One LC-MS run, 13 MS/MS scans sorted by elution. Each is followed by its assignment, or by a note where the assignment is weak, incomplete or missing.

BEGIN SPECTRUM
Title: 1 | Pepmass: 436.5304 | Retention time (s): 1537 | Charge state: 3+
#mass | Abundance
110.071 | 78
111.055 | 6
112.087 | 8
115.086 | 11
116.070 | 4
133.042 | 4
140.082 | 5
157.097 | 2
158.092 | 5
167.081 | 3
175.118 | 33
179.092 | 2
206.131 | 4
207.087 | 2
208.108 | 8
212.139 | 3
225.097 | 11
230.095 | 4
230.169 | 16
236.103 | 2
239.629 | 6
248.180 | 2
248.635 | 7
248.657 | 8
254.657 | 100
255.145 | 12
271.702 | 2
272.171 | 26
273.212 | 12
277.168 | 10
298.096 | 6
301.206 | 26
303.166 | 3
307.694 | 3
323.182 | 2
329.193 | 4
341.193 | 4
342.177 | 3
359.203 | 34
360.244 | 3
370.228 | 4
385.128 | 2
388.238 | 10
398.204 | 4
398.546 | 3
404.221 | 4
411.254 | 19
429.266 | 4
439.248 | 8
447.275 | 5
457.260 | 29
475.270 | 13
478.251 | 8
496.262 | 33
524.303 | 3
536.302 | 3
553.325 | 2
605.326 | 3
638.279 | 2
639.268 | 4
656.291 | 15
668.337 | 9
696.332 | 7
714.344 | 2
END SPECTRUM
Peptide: [TMT6plex]-ASS[Phospho]PC[Carbamidomethyl]HSPR - fairly high
Peak identities: 110.071 immonium H | 112.087 immonium R-17 | 133.042 immonium C(cam) | 158.092 y1-17 | 175.118 y1 | 207.087 internal HS-18 | 225.097 internal HS | 230.169 whole tag | 239.629 y4-18^2 | 248.635 y4^2 | 255.145 y2-17 | 272.171 y2 | 273.212 a1 | 298.096 internal C[Carbamidomethyl]H | 301.206 b1 | 341.193 y3-18 | 342.177 y3-17 | 359.203 y3 | 360.244 a2 | 370.228 b2-18 | 385.128 internal C[Carbamidomethyl]HS | 388.238 b2 | 457.260 b3-98 | 478.251 y4-18 | 496.262 y4 | 638.279 y5-18 | 639.268 y5-17 | 656.291 y5 | 714.344 b5-98

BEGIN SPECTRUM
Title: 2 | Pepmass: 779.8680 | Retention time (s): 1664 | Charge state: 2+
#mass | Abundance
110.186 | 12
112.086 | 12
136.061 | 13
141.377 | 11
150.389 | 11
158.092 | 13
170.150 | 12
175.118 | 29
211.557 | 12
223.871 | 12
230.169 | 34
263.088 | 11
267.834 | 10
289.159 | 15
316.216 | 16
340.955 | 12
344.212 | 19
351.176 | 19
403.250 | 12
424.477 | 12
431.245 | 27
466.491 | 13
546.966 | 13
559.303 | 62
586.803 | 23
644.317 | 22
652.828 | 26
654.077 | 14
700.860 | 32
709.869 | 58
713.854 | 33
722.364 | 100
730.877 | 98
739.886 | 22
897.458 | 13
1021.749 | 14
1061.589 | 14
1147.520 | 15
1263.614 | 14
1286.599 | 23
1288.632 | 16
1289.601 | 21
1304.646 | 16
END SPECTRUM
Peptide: [TMT6plex]-NSQPNRYT[Phospho]NR - fairly high
Peak identities: 112.086 immonium R-17 | 158.092 y1-17 | 175.118 y1 | 230.169 whole tag | 289.159 y2 | 316.216 a1 | 344.212 b1 | 403.250 a2 | 431.245 b2 | 559.303 b3 | 586.803 b8-98^2 | 730.877 prec-98^2

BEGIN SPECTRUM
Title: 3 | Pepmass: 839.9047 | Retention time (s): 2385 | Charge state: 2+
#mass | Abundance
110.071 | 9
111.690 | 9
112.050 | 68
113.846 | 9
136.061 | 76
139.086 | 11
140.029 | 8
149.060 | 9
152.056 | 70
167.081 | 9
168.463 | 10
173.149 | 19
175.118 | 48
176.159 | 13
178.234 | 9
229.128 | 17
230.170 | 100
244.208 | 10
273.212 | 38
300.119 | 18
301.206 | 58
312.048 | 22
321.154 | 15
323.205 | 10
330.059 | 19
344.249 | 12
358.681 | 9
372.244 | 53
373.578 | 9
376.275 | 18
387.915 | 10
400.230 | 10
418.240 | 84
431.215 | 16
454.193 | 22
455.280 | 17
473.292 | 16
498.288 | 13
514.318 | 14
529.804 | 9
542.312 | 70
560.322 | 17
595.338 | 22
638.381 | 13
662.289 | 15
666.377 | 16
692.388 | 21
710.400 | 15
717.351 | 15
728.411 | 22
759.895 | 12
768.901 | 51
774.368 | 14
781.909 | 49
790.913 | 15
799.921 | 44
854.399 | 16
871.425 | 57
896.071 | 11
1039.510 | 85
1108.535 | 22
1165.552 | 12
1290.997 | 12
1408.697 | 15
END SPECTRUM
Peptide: [TMT6plex]-AATS[Phospho]PAPGPSDATAR - high
Peak identities: 175.118 y1 | 229.128 y2-17 | 230.170 whole tag | 273.212 a1 | 300.119 internal PSD | 301.206 b1 | 344.249 a2 | 372.244 b2 | 400.230 y4-18 | 418.240 y4 | 454.193 internal PGPSD | 455.280 b3-18 | 473.292 b3 | 542.312 b4-98 | 710.400 b6-98 | 717.351 y7 | 774.368 y8 | 790.913 prec-98^2 | 854.399 y9-17 | 871.425 y9 | 1039.510 y11 | 1108.535 y12-98

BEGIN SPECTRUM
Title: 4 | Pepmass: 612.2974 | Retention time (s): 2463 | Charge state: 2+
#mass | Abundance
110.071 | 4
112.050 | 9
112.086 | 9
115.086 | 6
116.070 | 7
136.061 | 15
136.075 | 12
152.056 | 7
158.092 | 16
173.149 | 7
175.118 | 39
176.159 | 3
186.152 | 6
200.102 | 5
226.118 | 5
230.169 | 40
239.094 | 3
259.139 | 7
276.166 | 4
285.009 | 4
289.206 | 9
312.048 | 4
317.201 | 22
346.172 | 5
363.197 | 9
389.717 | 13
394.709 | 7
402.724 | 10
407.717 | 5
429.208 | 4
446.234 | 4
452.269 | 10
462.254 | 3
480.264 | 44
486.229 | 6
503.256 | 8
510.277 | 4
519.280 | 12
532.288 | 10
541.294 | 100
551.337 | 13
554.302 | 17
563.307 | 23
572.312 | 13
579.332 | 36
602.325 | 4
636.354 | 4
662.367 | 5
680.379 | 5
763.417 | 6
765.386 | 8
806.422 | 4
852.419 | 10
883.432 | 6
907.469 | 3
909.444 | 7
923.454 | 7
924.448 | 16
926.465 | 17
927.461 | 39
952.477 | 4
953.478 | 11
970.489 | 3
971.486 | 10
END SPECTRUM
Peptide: [TMT6plex]-SYVTT[Phospho]STR - fairly high
Peak identities: 112.086 immonium R-17 | 136.075 immonium Y | 158.092 y1-17 | 175.118 y1 | 230.169 whole tag | 259.139 y2-17 | 276.166 y2 | 289.206 a1 | 317.201 b1 | 346.172 y3-17 | 363.197 y3 | 446.234 y4-98 | 452.269 a2 | 462.254 b2-18 | 480.264 b2 | 551.337 a3 | 563.307 prec-98^2 | 579.332 b3 | 662.367 b4-18 | 680.379 b4 | 763.417 b5-98

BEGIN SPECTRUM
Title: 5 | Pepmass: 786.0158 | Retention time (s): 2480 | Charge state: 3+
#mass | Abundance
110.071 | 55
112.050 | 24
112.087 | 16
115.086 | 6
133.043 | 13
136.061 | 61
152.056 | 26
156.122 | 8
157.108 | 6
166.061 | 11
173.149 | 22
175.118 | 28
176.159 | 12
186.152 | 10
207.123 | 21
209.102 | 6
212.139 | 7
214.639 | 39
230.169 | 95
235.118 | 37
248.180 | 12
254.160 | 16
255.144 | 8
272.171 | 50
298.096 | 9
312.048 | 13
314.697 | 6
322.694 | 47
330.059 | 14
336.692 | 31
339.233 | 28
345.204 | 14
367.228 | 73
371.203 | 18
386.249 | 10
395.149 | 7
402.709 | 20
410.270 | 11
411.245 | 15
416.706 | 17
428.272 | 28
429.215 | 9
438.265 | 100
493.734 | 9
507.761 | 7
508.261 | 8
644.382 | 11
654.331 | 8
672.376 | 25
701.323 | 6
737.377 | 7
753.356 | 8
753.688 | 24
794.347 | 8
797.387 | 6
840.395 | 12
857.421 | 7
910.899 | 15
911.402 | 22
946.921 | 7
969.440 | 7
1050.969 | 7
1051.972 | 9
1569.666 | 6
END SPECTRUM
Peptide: [TMT6plex]-HAPHC[Carbamidomethyl]LS[Phospho]EEEGEQDRPR - high
Peak identities: 110.071 immonium H | 112.087 immonium R-17 | 133.043 immonium C(cam) | 157.108 y1-18 | 175.118 y1 | 207.123 internal PH-28 | 214.639 y3^2 | 230.169 whole tag | 235.118 internal PH | 254.160 y2-18 | 255.144 y2-17 | 272.171 y2 | 298.096 internal HC[Carbamidomethyl] | 336.692 b4^2 | 339.233 a1 | 367.228 b1 | 395.149 internal PHC[Carbamidomethyl] | 410.270 a2 | 411.245 y3-17 | 416.706 b5^2 | 428.272 y3 | 429.215 y7^2 | 438.265 b2 | 493.734 y8^2 | 507.761 b7-98^2 | 508.261 b7-98^2+i | 644.382 a4 | 654.331 y5-17 | 672.376 b4 | 701.323 b10-98^2 | 753.356 prec-98^3 | 794.347 b12-98^2 | 840.395 y7-17 | 857.421 y7 | 910.899 y15-98^2 | 911.402 y15-98^2+i | 969.440 y8-17

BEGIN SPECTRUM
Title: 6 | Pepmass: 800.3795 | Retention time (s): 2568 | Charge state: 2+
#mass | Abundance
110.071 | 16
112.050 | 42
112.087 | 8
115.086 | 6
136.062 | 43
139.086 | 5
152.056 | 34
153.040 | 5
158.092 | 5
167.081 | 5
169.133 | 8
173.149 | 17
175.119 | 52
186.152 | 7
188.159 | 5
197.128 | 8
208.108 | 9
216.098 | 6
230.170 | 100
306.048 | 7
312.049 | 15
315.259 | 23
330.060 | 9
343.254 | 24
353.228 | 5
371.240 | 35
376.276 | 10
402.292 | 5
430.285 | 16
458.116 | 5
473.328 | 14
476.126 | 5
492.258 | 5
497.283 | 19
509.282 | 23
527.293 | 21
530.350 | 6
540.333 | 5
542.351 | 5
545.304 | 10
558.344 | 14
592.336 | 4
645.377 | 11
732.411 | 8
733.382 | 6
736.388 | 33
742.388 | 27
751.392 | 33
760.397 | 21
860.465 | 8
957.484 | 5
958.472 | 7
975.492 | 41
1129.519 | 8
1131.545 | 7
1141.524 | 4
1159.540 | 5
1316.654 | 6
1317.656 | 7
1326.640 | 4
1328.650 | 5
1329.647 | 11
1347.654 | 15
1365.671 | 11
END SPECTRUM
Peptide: [TMT6plex]-LSQSSQDSS[Phospho]PVR - fairly high
Peak identities: 112.087 immonium R-17 | 158.092 y1-17 | 175.119 y1 | 230.170 whole tag | 315.259 a1 | 343.254 b1 | 353.228 y3-18 | 371.240 y3 | 402.292 a2 | 430.285 b2 | 527.293 y5-98 | 530.350 a3 | 540.333 b3-18 | 558.344 b3 | 645.377 b4 | 732.411 b5 | 751.392 prec-98^2 | 860.465 b6 | 957.484 b7-18 | 958.472 b7-17 | 975.492 b7 | 1131.545 b9-98 | 1159.540 y11-98

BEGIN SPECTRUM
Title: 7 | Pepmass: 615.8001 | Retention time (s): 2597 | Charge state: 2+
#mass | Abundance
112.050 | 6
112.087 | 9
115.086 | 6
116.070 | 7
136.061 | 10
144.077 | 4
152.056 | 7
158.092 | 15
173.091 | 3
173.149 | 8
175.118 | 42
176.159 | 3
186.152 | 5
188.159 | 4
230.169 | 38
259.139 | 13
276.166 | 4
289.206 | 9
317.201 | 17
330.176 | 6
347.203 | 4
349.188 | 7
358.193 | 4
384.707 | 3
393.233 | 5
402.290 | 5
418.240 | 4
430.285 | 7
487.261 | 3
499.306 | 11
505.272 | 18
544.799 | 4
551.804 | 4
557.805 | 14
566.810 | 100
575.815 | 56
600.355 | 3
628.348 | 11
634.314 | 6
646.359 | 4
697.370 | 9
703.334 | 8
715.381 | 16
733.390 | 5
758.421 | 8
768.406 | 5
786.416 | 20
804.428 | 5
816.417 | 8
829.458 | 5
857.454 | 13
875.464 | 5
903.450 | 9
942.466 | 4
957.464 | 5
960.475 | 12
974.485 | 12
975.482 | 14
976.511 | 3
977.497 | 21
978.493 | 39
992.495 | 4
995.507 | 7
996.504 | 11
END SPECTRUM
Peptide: [TMT6plex]-SLS[Phospho]ESAATR - fairly high
Peak identities: 112.087 immonium R-17 | 158.092 y1-17 | 173.091 internal AT | 175.118 y1 | 230.169 whole tag | 259.139 y2-17 | 276.166 y2 | 289.206 a1 | 317.201 b1 | 330.176 y3-17 | 347.203 y3 | 402.290 a2 | 418.240 y4 | 430.285 b2 | 487.261 y5-18 | 499.306 b3-98 | 505.272 y5 | 566.810 prec-98^2 | 628.348 b4-98 | 634.314 y6 | 703.334 y7-98 | 715.381 b5-98 | 786.416 b6-98 | 816.417 y8-98 | 857.454 b7-98

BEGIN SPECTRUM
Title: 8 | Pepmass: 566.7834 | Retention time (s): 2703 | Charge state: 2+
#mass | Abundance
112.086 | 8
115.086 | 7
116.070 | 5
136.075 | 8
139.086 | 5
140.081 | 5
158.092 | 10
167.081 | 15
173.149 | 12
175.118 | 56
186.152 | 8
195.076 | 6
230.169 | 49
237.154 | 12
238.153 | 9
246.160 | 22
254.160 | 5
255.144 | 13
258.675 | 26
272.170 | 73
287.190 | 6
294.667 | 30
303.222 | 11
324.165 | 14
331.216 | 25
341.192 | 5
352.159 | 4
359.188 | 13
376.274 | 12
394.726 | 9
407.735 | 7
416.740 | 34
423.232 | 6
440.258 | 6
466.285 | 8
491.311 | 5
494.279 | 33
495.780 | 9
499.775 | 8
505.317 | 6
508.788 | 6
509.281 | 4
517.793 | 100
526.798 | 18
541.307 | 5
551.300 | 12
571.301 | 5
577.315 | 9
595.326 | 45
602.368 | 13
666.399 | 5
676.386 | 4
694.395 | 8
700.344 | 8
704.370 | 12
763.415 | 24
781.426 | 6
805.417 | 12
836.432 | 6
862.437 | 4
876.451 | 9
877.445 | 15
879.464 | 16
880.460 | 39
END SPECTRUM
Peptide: [TMT6plex]-TYTVS[Phospho]PR - high
Peak identities: 112.086 immonium R-17 | 136.075 immonium Y | 158.092 y1-17 | 175.118 y1 | 230.169 whole tag | 254.160 y2-18 | 255.144 y2-17 | 272.170 y2 | 303.222 a1 | 331.216 b1 | 341.192 y3-98 | 440.258 y4-98 | 466.285 a2 | 494.279 b2 | 517.793 prec-98^2 | 541.307 y5-98 | 577.315 b3-18 | 595.326 b3 | 666.399 a4 | 676.386 b4-18 | 694.395 b4 | 704.370 y6-98 | 763.415 b5-98

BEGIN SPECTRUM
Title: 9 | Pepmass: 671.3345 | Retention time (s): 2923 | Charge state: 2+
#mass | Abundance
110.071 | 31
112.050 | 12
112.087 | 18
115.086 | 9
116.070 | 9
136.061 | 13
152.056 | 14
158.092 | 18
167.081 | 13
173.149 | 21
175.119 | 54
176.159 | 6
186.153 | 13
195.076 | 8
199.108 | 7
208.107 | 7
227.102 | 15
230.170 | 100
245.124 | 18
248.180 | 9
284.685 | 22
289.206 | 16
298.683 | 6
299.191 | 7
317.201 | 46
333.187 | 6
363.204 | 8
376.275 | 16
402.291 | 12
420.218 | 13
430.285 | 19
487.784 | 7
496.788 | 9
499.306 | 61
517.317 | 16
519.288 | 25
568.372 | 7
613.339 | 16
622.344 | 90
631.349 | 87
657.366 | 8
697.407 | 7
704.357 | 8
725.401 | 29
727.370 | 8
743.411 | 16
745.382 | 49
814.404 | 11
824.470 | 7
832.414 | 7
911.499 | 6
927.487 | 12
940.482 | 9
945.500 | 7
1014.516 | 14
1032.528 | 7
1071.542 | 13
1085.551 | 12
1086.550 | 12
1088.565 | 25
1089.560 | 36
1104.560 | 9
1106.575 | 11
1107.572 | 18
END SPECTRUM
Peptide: [TMT6plex]-SIS[Phospho]PEVSASR - high
Peak identities: 112.087 immonium R-17 | 158.092 y1-17 | 175.119 y1 | 199.108 internal PE-28 | 227.102 internal PE | 230.170 whole tag | 245.124 y2-17 | 289.206 a1 | 317.201 b1 | 333.187 y3 | 402.291 a2 | 420.218 y4 | 430.285 b2 | 499.306 b3-98 | 519.288 y5 | 622.344 prec-98^2 | 725.401 b5-98 | 727.370 y7-18 | 745.382 y7 | 814.404 y8-98 | 824.470 b6-98 | 911.499 b7-98 | 927.487 y9-98

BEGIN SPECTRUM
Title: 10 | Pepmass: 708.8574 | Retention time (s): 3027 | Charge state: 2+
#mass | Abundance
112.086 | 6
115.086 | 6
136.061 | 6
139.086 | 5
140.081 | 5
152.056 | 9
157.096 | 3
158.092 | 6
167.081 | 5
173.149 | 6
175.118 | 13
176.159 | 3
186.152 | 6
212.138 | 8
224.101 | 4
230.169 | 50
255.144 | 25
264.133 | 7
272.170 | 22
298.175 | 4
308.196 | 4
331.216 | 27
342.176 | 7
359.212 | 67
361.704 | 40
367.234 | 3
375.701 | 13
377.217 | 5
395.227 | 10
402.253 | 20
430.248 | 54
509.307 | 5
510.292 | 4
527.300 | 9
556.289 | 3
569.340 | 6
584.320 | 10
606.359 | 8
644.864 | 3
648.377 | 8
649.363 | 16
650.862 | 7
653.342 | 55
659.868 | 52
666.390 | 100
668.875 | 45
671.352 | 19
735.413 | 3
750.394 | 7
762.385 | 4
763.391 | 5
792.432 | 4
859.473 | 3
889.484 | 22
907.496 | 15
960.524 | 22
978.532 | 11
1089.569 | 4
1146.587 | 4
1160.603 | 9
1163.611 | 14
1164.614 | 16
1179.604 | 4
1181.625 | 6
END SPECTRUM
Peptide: [TMT6plex]-EAPGS[Phospho]PPLSPR - high
Peak identities: 112.086 immonium R-17 | 158.092 y1-17 | 175.118 y1 | 230.169 whole tag | 255.144 y2-17 | 272.170 y2 | 298.175 internal PLS | 308.196 internal PPL | 331.216 a1 | 342.176 y3-17 | 359.212 b1 | 395.227 internal PPLS | 402.253 a2 | 430.248 b2 | 527.300 b3 | 569.340 y5 | 584.320 b4 | 648.377 y6-18 | 649.363 y6-17 | 653.342 b5-98 | 659.868 prec-98^2 | 666.390 y6 | 735.413 y7-98 | 750.394 b6-98 | 792.432 y8-98 | 889.484 y9-98 | 960.524 b8-98

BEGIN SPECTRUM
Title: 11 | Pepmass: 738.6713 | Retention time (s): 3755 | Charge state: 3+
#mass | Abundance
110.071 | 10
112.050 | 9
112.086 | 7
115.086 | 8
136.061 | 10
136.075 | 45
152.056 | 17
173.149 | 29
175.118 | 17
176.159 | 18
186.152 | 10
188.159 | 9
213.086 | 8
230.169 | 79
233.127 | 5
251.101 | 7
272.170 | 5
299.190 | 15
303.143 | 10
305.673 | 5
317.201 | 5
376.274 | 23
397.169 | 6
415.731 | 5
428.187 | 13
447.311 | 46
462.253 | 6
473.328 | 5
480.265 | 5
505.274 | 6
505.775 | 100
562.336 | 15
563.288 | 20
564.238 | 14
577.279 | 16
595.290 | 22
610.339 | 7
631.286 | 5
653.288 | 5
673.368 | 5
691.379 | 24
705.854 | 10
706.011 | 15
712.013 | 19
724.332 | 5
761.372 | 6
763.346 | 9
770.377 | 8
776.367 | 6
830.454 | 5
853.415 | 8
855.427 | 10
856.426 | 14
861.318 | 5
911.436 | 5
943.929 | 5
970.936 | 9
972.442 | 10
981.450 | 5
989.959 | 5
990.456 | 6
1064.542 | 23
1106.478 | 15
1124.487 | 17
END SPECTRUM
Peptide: [TMT6plex]-S[Phospho]YDEGLDDYREDAK[TMT6plex] - high
Peak identities: 112.086 immonium R-17 | 136.075 immonium Y | 230.169 whole tag | 376.274 y1 | 397.169 b1 | 415.731 y5-17^2 | 447.311 y2 | 462.253 b2-98 | 505.775 y6^2 | 562.336 y3 | 563.288 y7^2 | 564.238 internal DYRE | 577.279 b3-98 | 673.368 y4-18 | 691.379 y4 | 705.854 y10^2 | 706.011 prec-98^3 | 761.372 y11-18^2 | 763.346 b5-98 | 770.377 y11^2 | 830.454 y5-17 | 861.318 b5 | 1106.478 b8-98

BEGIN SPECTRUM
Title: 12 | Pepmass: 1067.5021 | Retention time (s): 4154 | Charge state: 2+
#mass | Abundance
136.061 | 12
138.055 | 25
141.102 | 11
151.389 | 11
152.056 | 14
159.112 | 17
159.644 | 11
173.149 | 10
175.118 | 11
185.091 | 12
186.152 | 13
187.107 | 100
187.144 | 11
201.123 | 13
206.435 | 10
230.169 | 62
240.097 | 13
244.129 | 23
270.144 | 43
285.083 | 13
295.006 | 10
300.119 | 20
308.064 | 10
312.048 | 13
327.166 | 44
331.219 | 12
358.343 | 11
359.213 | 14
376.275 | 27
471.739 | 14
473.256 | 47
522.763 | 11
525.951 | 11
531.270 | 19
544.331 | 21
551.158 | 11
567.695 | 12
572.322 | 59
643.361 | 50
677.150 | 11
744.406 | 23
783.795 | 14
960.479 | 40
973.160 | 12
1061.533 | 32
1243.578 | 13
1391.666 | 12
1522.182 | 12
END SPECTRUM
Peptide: [TMT6plex]-ENVATTDTLESTTVGTS[Phospho]V - medium; alternatively [TMT6plex]-ENVATTDTLES[Phospho]TTVGTSV - very low; alternatively [TMT6plex]-ENVATTDTLESTT[Phospho]VGTSV - very low
Localization is not certain.
Peak identities under the best match: 187.107 y2-98 | 201.123 internal TV | 230.169 whole tag | 285.083 y2 | 331.219 a1 | 359.213 b1 | 473.256 b2 | 544.331 a3 | 572.322 b3 | 643.361 b4 | 744.406 b5 | 960.479 b7 | 1061.533 b8

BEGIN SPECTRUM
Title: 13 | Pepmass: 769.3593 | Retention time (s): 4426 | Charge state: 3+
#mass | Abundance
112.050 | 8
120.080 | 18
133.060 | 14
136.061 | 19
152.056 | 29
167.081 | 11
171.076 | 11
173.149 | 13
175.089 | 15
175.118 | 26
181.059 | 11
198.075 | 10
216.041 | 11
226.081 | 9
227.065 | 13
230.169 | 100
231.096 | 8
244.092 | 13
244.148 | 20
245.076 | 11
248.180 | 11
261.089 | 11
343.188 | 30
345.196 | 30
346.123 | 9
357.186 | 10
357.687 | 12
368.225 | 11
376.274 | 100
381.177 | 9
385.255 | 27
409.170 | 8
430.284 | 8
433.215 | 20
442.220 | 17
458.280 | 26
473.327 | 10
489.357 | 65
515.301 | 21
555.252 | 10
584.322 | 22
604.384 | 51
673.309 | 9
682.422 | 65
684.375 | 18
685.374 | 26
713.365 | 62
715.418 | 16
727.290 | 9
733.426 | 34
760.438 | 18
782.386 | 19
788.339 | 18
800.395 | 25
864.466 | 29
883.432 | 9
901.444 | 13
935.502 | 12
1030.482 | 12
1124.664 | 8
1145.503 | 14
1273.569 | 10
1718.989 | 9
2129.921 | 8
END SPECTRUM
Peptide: [TMT6plex]-DIGS[Phospho]ESTEDQAMEDIK[TMT6plex] - fairly high
Peak identities: 227.065 internal ED-18 | 230.169 whole tag | 231.096 internal TE | 244.092 internal DQ | 245.076 internal ED | 261.089 internal ME | 345.196 b1 | 346.123 internal TED | 376.274 y1 | 430.284 a2 | 458.280 b2 | 489.357 y2 | 515.301 b3 | 584.322 b4-98 | 604.384 y3 | 713.365 b5-98 | 715.418 y4-18 | 733.426 y4 | 800.395 b6-98 | 864.466 y5 | 901.444 b7-98 | 935.502 y6 | 1030.482 b8-98 | 1145.503 b9-98 | 1273.569 b10-98

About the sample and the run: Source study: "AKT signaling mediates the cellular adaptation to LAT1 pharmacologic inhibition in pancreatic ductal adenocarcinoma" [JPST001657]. The sample was prepared from Homo sapiens. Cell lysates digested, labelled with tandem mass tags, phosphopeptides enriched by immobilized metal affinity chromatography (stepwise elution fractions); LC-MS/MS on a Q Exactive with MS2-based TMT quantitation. The proteins underwent trypsin digestion. Spectra from Q Exactive.